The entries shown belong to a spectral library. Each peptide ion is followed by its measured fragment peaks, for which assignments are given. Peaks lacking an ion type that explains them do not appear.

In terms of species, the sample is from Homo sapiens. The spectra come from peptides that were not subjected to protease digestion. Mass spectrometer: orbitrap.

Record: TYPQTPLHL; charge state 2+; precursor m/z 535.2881
(86.097,0.20) [imm. L/I];
(101.071,0.05) [imm. Q];
(110.072,0.18) [imm. H];
(132.102,0.03) [y1];
(136.076,0.04) [imm. Y];
(226.119,0.10) [internal PQ];
(237.124,0.68) [a2];
(265.119,0.07) [b2];
(269.161,0.13) [y2];
(327.168,0.06) [internal PQT];
(394.227,0.04) [y7-H2O^2];
(394.719,0.04) [y7-NH3^2];
(449.254,0.02) [internal TPLH];
(479.297,0.11) [y4];
(537.304,0.01) [internal PQTPL];
(580.347,0.14) [y5];
(674.362,0.05) [internal PQTPLH];
(691.382,0.02) [y6-NH3];
(708.406,0.02) [y6];
(805.458,1.00) [y7]
P(correct): 99%

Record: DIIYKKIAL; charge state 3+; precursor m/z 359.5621
(84.082,0.05) [imm. K-NH3];
(86.097,1.00) [imm. L/I];
(88.040,0.05) [a1];
(132.102,0.12) [y1];
(136.076,0.12) [imm. Y];
(201.124,0.27) [a2];
(203.140,0.02) [y2];
(229.119,0.07) [b2];
(368.243,0.12) [y6^2];
(444.320,0.02) [y4];
(572.415,0.10) [y5];
(735.480,0.04) [y6];
(848.562,0.12) [y7]
P(correct): 99%

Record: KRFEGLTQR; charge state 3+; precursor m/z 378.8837
(84.045,0.05) [imm. E-H2O];
(84.082,0.15) [imm. K-NH3];
(86.097,0.44) [imm. L/I];
(102.055,0.03) [imm. E];
(112.087,0.02) [imm. R-NH3];
(120.081,0.11) [imm. F];
(158.093,0.01) [y1-NH3];
(175.119,0.14) [y1];
(193.611,0.02) [y3-H2O^2];
(194.103,0.02) [y3-NH3^2];
(230.114,0.03) [internal TQ];
(249.123,0.01) [internal FE-CO];
(268.177,0.09) [b2-NH3];
(277.118,0.01) [internal FE];
(278.664,0.02) [y5-H2O^2];
(285.167,0.01) [y2-H2O];
(286.151,0.06) [y2-NH3];
(303.178,0.22) [y2];
(309.671,0.02) [b5^2];
(372.881,0.03) [parent-H2O^3];
(386.215,0.03) [y3-H2O];
(387.199,0.03) [y3-NH3];
(404.226,1.00) [y3];
(415.245,0.01) [b3-NH3];
(433.219,0.02) [internal RFE];
(490.241,0.02) [internal RFEG];
(499.300,0.02) [y4-H2O];
(517.311,0.10) [y4];
(544.288,0.16) [b4-NH3];
(556.319,0.03) [y5-H2O];
(561.314,0.03) [b4];
(574.332,0.20) [y5];
(601.310,0.67) [b5-NH3];
(618.336,0.12) [b5];
(685.363,0.02) [y6-H2O];
(703.426,0.43) [a6];
(714.394,0.08) [b6-NH3];
(731.422,0.03) [b6];
(988.532,0.06) [y8-H2O];
(1006.544,0.25) [y8];
(1134.637,0.21) [parent]
P(correct): 99%

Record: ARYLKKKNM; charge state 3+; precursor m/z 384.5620
(84.081,0.72) [imm. K-NH3];
(86.097,0.25) [imm. L/I];
(87.056,0.03) [imm. N];
(101.108,0.03) [imm. K];
(104.053,0.44) [imm. M];
(112.087,0.03) [imm. R-NH3];
(136.076,0.12) [imm. Y];
(150.059,0.16) [y1];
(211.119,0.08) [b2-NH3];
(228.146,0.08) [b2];
(252.136,0.02) [y4-NH3^2];
(316.181,0.02) [y5-NH3^2];
(391.209,0.27) [b3];
(492.811,0.04) [b8-H2O^2];
(501.815,0.04) [b8^2];
(520.292,0.13) [y4];
(632.388,0.22) [b5];
(648.388,0.03) [y5];
(760.486,0.21) [b6];
(888.578,0.33) [b7];
(985.598,0.32) [b8-NH3];
(1151.674,1.00) [parent]
P(correct): 99%